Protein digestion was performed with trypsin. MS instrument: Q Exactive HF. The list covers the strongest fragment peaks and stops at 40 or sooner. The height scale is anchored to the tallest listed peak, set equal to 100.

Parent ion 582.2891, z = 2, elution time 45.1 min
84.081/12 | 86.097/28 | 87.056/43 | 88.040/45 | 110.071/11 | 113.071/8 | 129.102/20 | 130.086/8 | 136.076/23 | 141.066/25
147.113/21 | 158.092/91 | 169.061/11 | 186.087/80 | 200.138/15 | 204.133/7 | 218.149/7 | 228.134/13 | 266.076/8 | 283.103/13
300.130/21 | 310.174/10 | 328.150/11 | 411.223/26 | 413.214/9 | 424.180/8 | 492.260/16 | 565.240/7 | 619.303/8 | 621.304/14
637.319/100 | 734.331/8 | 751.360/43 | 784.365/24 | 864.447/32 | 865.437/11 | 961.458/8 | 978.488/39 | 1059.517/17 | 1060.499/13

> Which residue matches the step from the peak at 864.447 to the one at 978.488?
A gap of 114.041 fits asparagine (N), residue mass 114.043.

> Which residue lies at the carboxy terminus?
Lysine, symbol K.

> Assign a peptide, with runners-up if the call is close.
1) NANLNPETYK | 99%

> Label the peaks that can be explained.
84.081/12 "immonium K-NH3" | 86.097/28 "immonium L/I" | 87.056/43 "a(1)" | 88.040/45 "?" | 110.071/11 "?" | 113.071/8 "?" | 129.102/20 "y(1)-H2O" | 130.086/8 "y(1)-NH3" | 136.076/23 "immonium Y" | 141.066/25 "?"
147.113/21 "y(1)" | 158.092/91 "a(2)" | 169.061/11 "b(2)-NH3" | 186.087/80 "b(2)" | 200.138/15 "int NL-CO" | 204.133/7 "?" | 218.149/7 "?" | 228.134/13 "int NL" | 266.076/8 "?" | 283.103/13 "b(3)-NH3"
300.130/21 "b(3)" | 310.174/10 "y(2)" | 328.150/11 "int PET" | 411.223/26 "y(3)" | 413.214/9 "b(4)" | 424.180/8 "?" | 492.260/16 "?" | 565.240/7 "?" | 619.303/8 "y(5)-H2O" | 621.304/14 "?"
637.319/100 "y(5)" | 734.331/8 "y(6)-NH3" | 751.360/43 "y(6)" | 784.365/24 "?" | 864.447/32 "y(7)" | 865.437/11 "?" | 961.458/8 "y(8)-NH3" | 978.488/39 "y(8)" | 1059.517/17 "?" | 1060.499/13 "?"